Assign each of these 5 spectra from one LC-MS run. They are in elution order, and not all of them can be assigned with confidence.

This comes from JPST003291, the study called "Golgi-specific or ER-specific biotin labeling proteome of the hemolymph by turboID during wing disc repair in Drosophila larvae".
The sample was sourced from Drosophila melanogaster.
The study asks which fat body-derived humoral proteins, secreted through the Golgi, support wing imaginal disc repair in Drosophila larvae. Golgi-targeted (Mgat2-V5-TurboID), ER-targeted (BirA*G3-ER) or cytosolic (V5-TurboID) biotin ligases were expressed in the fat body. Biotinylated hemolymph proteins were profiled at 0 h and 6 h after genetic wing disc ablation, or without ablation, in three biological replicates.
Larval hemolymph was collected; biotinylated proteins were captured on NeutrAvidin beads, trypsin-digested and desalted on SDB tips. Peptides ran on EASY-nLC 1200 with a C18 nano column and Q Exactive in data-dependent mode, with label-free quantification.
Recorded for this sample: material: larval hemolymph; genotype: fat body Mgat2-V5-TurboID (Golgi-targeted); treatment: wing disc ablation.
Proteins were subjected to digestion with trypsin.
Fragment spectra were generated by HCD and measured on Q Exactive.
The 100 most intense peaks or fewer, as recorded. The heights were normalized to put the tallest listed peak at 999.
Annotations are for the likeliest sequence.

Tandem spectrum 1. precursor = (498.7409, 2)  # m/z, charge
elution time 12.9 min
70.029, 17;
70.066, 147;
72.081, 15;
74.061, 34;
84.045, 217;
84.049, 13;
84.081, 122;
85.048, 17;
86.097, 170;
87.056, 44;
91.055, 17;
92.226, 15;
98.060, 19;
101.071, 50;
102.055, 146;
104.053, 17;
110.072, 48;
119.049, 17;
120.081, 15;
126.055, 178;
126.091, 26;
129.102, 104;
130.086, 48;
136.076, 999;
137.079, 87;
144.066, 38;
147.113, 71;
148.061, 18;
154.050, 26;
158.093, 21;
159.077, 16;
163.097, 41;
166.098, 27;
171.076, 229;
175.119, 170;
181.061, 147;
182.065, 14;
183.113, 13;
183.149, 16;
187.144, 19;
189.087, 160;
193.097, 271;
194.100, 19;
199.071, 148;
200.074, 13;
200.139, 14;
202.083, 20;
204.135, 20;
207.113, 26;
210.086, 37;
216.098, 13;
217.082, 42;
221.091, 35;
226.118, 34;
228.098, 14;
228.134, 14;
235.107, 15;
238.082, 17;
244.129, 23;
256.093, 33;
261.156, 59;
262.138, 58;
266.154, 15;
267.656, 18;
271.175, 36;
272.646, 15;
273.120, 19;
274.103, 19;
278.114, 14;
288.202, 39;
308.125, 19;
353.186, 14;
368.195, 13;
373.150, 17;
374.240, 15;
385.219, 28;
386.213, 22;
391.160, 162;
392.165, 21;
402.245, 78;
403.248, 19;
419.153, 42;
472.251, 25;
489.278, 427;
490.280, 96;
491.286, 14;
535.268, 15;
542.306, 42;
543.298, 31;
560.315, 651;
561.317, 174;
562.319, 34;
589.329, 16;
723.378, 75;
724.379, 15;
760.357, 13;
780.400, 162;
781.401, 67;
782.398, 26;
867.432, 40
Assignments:
y1+ +R 175.119
y2+ +L 288.202
y3+ +N 402.245
y4+ +S 489.278
y5+ +A 560.315
y6+ +Y 723.378
y7+ +G 780.400
y8+ +S 867.432
b2+ +ES 217.082
b3+ +G 274.103
y1-NH3+ 158.093
y2-NH3+ 271.175
y3-NH3+ 385.219
y4-NH3+ 472.251
y5-H2O+ 542.306
y6-H2O++ 353.186
b2-H2O+ 199.071
b3-H2O+ 256.093
b4-H2O+ 419.153
a1+ 102.055
a2+ 189.087
internal-AS 159.077
internal-GY-CO 193.097
internal-NL-CO 200.139
internal-SN 202.083
internal-YA-CO 207.113
internal-GY 221.091
internal-NL 228.134
internal-YA 235.107
internal-ASN 273.120
internal-SGY 308.125
imm. E-H2O 84.045
imm. L/I 86.097
imm. N 87.056
imm. Y 136.076
imm. E-H2O M+1 85.048
imm. Y M+1 137.079
internal-GY-CO M+1 194.100
b2-H2O+ M+1 200.074
y3+ M+1 403.248
y4+ M+1 490.280
y4+ M+2 491.286
y5+ M+1 561.317
y5+ M+2 562.319
y6+ M+1 724.379
y7+ M+1 781.401
y7+ M+2 782.398
Peptide call: ESGYASNLR, probability 99%
Precursor error: +0.0 ppm | Intensity explained: 69% | Specificity: one end was not made by the enzyme

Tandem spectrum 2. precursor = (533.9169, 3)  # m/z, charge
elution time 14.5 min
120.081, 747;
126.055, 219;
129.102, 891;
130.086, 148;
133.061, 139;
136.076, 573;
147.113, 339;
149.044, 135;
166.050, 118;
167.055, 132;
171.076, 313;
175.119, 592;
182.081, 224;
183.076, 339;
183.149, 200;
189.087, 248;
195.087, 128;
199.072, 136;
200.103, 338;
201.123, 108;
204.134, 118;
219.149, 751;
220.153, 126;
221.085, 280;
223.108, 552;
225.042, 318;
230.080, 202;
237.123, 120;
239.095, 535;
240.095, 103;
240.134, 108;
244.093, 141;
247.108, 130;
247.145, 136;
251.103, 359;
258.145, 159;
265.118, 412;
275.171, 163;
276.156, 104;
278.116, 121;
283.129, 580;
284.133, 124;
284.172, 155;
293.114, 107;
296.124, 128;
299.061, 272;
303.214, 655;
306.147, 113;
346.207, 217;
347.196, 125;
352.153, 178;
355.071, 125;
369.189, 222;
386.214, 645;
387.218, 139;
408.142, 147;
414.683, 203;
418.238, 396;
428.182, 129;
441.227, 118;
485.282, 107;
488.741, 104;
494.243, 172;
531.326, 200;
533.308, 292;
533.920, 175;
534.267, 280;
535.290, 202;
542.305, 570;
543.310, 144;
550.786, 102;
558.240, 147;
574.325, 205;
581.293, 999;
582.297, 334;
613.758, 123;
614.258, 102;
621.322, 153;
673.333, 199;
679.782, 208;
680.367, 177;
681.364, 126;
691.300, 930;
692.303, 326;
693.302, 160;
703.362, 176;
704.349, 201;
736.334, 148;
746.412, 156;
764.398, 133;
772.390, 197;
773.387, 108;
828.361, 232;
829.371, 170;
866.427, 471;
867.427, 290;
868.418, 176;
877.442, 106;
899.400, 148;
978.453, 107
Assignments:
y1+ +R 175.119
y3+ +PN 386.214
y4+ +V 485.282
y5+ +G 542.305
y6+ +C[+45.9877] 691.300
y7+ +H 828.361
y7++ 414.683
y8+ +A 899.400
y12++ 679.782
y13++ +L 736.334
b7+ 772.390
b10++ +HC[+45.9877]G 558.240
y3-NH3+ 369.189
y11-NH3++ 613.758
parent+++ 533.920
y3+ M+1 387.218
y5+ M+1 543.310
y11-NH3++ M+1 614.258
y6+ M+1 692.303
y6+ M+2 693.302
b7+ M+1 773.387
y7+ M+1 829.371
Peptide call: KLDQSEAHC[+45.9877]GVPNR, probability 90%

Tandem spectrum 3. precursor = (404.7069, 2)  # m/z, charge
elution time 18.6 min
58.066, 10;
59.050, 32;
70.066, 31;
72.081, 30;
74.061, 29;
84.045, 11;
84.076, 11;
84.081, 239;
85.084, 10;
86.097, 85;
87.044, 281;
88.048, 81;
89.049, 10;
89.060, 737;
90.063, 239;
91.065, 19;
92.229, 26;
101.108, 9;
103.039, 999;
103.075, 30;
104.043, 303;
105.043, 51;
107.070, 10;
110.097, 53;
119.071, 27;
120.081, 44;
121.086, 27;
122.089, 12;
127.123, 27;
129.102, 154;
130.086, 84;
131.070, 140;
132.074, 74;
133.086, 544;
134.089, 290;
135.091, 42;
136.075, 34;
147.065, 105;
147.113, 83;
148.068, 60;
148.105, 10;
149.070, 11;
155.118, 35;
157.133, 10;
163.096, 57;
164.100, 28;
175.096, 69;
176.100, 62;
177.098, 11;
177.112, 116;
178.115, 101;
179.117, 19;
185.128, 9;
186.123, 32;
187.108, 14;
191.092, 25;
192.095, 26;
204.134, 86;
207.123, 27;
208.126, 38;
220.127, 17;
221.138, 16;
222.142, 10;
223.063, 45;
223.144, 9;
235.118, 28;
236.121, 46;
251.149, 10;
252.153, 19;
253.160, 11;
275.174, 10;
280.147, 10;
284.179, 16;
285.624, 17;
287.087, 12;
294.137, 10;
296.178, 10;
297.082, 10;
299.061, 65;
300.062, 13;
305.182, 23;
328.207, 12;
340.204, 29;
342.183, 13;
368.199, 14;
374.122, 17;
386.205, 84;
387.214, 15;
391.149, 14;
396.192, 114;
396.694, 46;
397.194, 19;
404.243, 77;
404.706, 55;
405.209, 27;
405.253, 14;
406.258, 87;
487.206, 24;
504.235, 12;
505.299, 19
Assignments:
y1+ +K 147.113
y2+ +G 204.134
y3+ +T 305.182
y5+ +SL 505.299
b1+ +[+26.0157]-K 155.118
b3+ +C[+45.9877]S 391.149
b4+ +L 504.235
y1-H2O+ 129.102
y1-NH3+ 130.086
y2-H2O+ 186.123
y2-NH3+ 187.108
b2-NH3+ 287.087
b3-NH3+ 374.122
b4-NH3+ 487.206
b5-H2O++ 294.137
a1+ 127.123
parent-NH3++ 396.192
parent++ 404.706
imm. T 74.061
imm. K-NH3 84.081
imm. L/I 86.097
imm. K 101.108
imm. K-NH3 M+1 85.084
parent-NH3++ M+1 396.694
parent-NH3++ M+2 397.194
parent++ M+1 405.209
Peptide call: [+26.0157]-KC[+45.9877]SLTGK, probability 40% or something else, probability 60%

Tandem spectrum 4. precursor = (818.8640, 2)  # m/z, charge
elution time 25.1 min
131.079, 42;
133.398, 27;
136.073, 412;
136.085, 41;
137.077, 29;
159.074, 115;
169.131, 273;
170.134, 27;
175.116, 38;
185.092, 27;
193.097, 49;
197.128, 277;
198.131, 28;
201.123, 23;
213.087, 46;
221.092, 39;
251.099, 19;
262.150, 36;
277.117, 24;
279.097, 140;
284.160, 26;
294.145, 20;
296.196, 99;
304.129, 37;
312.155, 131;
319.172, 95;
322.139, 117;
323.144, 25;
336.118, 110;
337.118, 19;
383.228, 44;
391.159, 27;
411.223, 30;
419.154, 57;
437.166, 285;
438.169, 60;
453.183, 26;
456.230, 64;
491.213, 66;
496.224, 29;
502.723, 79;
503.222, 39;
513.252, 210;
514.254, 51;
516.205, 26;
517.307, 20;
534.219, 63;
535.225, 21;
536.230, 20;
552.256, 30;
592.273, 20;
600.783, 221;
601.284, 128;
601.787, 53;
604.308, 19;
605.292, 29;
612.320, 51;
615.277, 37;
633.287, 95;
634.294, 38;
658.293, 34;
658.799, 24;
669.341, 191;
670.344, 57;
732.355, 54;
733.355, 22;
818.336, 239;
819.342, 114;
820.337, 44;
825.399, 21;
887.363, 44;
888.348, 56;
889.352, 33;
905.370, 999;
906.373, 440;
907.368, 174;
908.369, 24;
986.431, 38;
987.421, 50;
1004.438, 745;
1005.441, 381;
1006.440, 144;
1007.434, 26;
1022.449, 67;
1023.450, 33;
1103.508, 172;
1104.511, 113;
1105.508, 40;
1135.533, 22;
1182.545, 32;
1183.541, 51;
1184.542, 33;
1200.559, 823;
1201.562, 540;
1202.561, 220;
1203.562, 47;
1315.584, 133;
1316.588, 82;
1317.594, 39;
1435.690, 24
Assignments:
y1+ +R 175.116
y2+ +S 262.150
y3+ +G 319.172
y4+ +H 456.230
y5+ +G 513.252
y6+ +V 612.320
y7+ +G 669.341
y9+ +SC[+45.9877] 905.370
y10+ +V 1004.438
y10++ 502.723
y11+ +V 1103.508
y11++ 552.256
y12+ +P 1200.559
y12++ 600.783
y13+ +D 1315.584
y13++ 658.293
b2+ +TG 159.074
b3+ +Y 322.139
b4+ +D 437.166
b5+ +P 534.219
b6+ +V 633.287
b7+ +V 732.355
y5-NH3+ 496.224
y9-H2O+ 887.363
y9-NH3+ 888.348
y10-H2O+ 986.431
y10-NH3+ 987.421
y12-H2O+ 1182.545
y12-NH3+ 1183.541
y12-NH3++ 592.273
b3-H2O+ 304.129
b4-H2O+ 419.154
b5-H2O+ 516.205
b6-H2O+ 615.277
a2+ 131.079
a3+ 294.145
a6+ 605.292
internal-DP-CO 185.092
internal-GY-CO 193.097
internal-PV 197.128
internal-DP 213.087
internal-GY 221.092
internal-YD 279.097
internal-PVV 296.196
internal-DPV 312.155
internal-GYD 336.118
internal-PVVS 383.228
internal-DPVV 411.223
imm. Y 136.073
imm. Y M+1 137.077
internal-PV M+1 198.131
b3+ M+1 323.144
internal-GYD M+1 337.118
b4+ M+1 438.169
y10++ M+1 503.222
y5+ M+1 514.254
b5+ M+1 535.225
y12++ M+1 601.284
y12++ M+2 601.787
b6+ M+1 634.294
y13++ M+1 658.799
y7+ M+1 670.344
b7+ M+1 733.355
y9-NH3+ M+1 889.352
y9+ M+1 906.373
y9+ M+2 907.368
y9+ M+3 908.369
y10+ M+1 1005.441
y10+ M+2 1006.440
y11+ M+1 1104.511
y11+ M+2 1105.508
y12-NH3+ M+1 1184.542
y12+ M+1 1201.562
y12+ M+2 1202.561
y12+ M+3 1203.562
y13+ M+1 1316.588
y13+ M+2 1317.594
Peptide call: TGYDPVVSC[+45.9877]GVGHGSR, probability 90%

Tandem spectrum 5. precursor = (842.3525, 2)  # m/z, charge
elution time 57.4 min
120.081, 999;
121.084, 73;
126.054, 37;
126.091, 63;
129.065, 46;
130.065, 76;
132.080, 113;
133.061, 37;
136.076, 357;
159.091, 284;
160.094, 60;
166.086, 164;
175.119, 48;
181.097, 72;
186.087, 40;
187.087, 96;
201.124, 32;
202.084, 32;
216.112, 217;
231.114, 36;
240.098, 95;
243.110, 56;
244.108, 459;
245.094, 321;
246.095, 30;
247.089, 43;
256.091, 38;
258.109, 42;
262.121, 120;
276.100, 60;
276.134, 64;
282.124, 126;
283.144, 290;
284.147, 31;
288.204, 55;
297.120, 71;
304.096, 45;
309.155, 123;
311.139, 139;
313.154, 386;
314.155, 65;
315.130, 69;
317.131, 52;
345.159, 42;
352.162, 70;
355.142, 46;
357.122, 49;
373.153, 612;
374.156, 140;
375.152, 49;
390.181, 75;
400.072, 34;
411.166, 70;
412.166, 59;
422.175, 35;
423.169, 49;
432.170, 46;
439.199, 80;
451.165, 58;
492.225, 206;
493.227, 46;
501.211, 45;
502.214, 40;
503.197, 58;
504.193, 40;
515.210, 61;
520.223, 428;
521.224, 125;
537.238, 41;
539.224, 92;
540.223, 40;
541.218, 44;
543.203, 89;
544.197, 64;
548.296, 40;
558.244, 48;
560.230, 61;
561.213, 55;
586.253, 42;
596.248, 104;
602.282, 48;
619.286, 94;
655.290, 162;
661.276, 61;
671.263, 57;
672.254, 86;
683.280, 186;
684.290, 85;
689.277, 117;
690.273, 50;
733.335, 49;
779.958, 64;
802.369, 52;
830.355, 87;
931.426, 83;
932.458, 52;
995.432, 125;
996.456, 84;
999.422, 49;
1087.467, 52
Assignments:
y1+ +F 166.086
y2+ +F 313.154
y7+ 995.432
b2+ +GW 244.108
b3+ +E 373.153
b4+ +Q 501.211
b6+ +GM 689.277
b3-H2O+ 355.142
b6-H2O+ 671.263
a2+ 216.112
a3+ 345.159
a6+ 661.276
internal-EQG-H2O 297.120
internal-EQG 315.130
internal-M[Oxidation]QF 423.169
internal-QFY 439.199
internal-MPM[Oxidation]Q 504.193
internal-PM[Oxidation]QF 520.223
internal-PM[Oxidation]QFY 683.280
internal-PM[Oxidation]QFYF 830.355
imm. F 120.081
imm. Y 136.076
imm. W 159.091
imm. F M+1 121.084
imm. W M+1 160.094
y2+ M+1 314.155
b3+ M+1 374.156
internal-PM[Oxidation]QF M+1 521.224
internal-PM[Oxidation]QFY M+1 684.290
Peptide call: GWEQGMPM[Oxidation]QFYFF, probability 98%
Precursor error: +0.4 ppm | Intensity explained: 52% | Specificity: one end was not made by the enzyme